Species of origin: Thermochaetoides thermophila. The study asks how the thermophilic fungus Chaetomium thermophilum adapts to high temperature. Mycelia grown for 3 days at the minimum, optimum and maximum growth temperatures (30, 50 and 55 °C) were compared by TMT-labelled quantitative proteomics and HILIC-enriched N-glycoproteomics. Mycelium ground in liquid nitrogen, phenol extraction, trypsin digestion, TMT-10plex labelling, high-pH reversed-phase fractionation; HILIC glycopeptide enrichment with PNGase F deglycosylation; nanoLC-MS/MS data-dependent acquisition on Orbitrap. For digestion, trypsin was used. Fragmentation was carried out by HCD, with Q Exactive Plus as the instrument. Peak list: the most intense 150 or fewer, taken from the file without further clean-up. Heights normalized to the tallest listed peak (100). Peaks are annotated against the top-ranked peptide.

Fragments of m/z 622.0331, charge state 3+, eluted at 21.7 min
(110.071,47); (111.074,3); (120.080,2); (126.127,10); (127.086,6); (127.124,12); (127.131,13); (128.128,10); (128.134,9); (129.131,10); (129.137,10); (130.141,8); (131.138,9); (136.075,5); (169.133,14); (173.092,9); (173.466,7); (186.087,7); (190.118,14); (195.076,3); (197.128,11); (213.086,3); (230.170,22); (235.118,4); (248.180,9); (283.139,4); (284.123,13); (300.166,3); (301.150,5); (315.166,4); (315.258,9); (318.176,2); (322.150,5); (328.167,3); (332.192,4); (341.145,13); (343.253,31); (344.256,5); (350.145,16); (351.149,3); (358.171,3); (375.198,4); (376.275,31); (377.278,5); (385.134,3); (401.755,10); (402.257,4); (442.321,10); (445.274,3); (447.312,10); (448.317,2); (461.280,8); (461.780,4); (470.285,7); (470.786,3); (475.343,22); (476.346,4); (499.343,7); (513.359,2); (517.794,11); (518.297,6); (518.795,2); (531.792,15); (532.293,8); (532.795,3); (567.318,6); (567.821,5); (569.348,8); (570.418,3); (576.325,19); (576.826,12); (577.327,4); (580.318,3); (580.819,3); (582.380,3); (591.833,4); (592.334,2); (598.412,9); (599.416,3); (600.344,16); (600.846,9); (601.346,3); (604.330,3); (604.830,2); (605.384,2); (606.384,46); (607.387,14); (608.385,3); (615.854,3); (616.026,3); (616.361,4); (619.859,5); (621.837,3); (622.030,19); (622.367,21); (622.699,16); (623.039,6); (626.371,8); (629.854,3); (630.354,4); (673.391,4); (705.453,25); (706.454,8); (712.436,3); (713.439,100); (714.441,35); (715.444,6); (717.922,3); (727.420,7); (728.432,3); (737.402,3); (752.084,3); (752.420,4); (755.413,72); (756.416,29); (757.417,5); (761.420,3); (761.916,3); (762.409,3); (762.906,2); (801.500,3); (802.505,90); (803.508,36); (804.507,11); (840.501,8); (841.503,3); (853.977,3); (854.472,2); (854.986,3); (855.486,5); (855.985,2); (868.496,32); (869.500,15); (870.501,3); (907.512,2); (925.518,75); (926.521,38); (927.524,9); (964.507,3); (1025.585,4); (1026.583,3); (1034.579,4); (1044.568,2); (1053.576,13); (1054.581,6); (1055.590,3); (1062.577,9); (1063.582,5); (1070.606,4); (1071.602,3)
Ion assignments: 110.071: imm. H, 111.074: imm. H M+1, 126.127: reporter, 127.124: reporter, 127.131: reporter, 128.128: reporter, 128.134: reporter, 129.131: reporter, 129.137: reporter, 130.141: reporter, 131.138: reporter, 169.133: int(PV-CO), 197.128: int(PV), 213.086: int(DP), 230.170: whole tag, 235.118: int(HP), 315.258: a1, 328.167: int(PVM), 343.253: b1, 344.256: b1 M+1, 350.145: int(PDH), 351.149: int(PDH) M+1, 376.275: y1, 377.278: y1 M+1, 401.755: y5++, 402.257: y5++ M+1, 442.321: b2, 470.285: y6++, 470.786: y6++ M+1, 475.343: y2, 476.346: y2 M+1, 499.343: b3, 531.792: b8++, 532.293: b8++ M+1, 532.795: b8++ M+2, 567.318: y8-H2O++, 567.821: y8-H2O++ M+1, 570.418: a4, 576.325: y8++, 576.826: y8++ M+1, 577.327: y8++ M+2, 580.318: b9++, 580.819: b9++ M+1, 598.412: b4, 599.416: b4 M+1, 606.384: y3, 607.387: y3 M+1, 608.385: y3 M+2, 616.026: p-H2O+++, 616.361: p-H2O+++ M+1, 622.030: p+++, 622.367: p+++ M+1, 622.699: p+++ M+2, 623.039: p+++ M+3, 629.854: b10++, 630.354: b10++ M+1, 705.453: y4, 706.454: y4 M+1, 713.439: b5, 714.441: b5 M+1, 715.444: b5 M+2, 761.420: y12++, 761.916: y12++ M+1, 802.505: y5, 803.508: y5 M+1, 804.507: y5 M+2, 907.512: b7-H2O, 925.518: b7, 926.521: b7 M+1, 927.524: b7 M+2, 1034.579: a8, 1044.568: b8-H2O, 1062.577: b8, 1063.582: b8 M+1
What it could be:
1) [TMT6plex]-IVGVDPDHPVMVK[TMT6plex] (90%)
Formula: C79[13C]8H144N18[15N]2O22S
Calculated monoisotopic mass: 1863.0694 Da
Precursor mass error: +4.3 ppm
Bonds covered: 11 of 12
From protein: Terpene cyclase/mutase family member (CTHT_0027770, G0S783)
Location: 191-203
Species: Chaetomium thermophilum
Precursor neutral mass: 1863.077 Da
Order not fixed by the main ion series: P6-D7